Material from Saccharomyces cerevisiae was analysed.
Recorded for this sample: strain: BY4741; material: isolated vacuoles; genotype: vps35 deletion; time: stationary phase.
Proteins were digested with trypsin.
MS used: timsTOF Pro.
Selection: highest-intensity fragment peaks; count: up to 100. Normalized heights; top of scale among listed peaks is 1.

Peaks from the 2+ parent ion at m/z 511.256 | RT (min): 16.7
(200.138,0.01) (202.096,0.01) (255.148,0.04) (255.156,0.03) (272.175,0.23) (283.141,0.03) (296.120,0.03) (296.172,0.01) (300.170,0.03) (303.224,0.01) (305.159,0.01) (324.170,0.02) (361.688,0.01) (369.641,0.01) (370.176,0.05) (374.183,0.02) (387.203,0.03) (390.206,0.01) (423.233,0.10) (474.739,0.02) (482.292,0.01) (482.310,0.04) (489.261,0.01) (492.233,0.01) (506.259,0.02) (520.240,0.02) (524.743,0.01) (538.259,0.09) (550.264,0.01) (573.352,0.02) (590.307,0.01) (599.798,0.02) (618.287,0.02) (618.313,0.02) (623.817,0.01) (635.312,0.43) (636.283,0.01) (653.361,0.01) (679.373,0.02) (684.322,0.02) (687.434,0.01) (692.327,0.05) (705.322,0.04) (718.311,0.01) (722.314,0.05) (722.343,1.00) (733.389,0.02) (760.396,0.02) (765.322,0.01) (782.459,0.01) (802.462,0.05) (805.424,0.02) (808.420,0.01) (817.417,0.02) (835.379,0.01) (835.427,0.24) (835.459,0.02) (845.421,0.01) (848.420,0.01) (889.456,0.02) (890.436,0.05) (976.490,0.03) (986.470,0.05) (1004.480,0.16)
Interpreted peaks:
423.233 → y_3
538.259 → y_4
635.312 → y_5
722.343 → y_6
835.427 → y_7
300.170 → b_2
387.203 → b_3
305.159 → y_2-NH3
618.287 → y_5-NH3
705.322 → y_6-NH3
817.417 → y_7-H2O
272.175 → a_2
Match: WISPDTFR
Assignment confidence: 0.99
Other possibilities: n/a
Elemental formula: C48H68N12O13
Calculated monoisotopic mass: 1020.5029 Da
Cleavages seen: 5 of 7
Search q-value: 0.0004
Protein's organism: Saccharomyces cerevisiae
Measured neutral mass: 1020.497 Da
Order taken from the database: T6-R8
Likely interfering peptide: FWVHNDNLMEVK (3+), giving y_4 506.259, b_5 684.322, y_6 733.389, y_7 848.420